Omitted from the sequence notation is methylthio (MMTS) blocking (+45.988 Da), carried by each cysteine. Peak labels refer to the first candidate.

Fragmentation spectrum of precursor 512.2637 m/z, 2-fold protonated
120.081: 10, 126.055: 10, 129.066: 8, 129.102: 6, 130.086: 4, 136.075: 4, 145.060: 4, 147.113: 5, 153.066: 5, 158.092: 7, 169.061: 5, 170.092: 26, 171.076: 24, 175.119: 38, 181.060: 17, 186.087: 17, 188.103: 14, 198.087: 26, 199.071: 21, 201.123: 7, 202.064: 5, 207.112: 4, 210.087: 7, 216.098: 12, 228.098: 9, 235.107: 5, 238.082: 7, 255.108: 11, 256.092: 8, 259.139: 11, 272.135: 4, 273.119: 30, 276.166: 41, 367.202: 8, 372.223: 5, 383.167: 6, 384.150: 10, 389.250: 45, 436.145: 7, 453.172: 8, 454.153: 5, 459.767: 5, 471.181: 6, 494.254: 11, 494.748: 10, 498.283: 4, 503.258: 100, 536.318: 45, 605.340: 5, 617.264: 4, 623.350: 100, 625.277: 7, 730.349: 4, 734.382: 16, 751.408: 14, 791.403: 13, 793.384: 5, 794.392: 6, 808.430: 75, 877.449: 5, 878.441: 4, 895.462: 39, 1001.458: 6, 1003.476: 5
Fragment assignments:
- 120.081: immonium F
- 145.060: int. SG
- 158.092: y1-NH3
- 175.119: y1
- 186.087: int. GQ
- 188.103: a2
- 198.087: b2-H2O
- 199.071: b2-NH3
- 207.112: int. SF-CO
- 216.098: b2
- 235.107: int. SF
- 255.108: b3-H2O
- 256.092: b3-NH3
- 259.139: y2-NH3
- 273.119: b3
- 276.166: y2
- 367.202: y6-H2O^2
- 372.223: y3-NH3
- 383.167: b4-H2O
- 384.150: b4-NH3
- 389.250: y3
- 471.181: b5-NH3
- 503.258: prec-H2O^2
- 536.318: y4
- 605.340: y5-H2O
- 617.264: b6-H2O
- 623.350: y5
- 730.349: b7-H2O
- 734.382: y6-NH3
- 751.408: y6
- 791.403: y7-NH3
- 808.430: y7
- 877.449: y8-H2O
- 878.441: y8-NH3
- 895.462: y8
Best match: QSGQSFLTR, near certain, 99%
Modifications: none
Monoisotopic mass: 1022.5145 Da
Mass error: -1.6 ppm
Intensity explained: 77%
Cleavages seen: 8 of 8

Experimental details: Species sampled: Marchantia polymorpha. The digesting enzyme was trypsin. MS/MS on Orbitrap Exploris 480, fragmentation by HCD.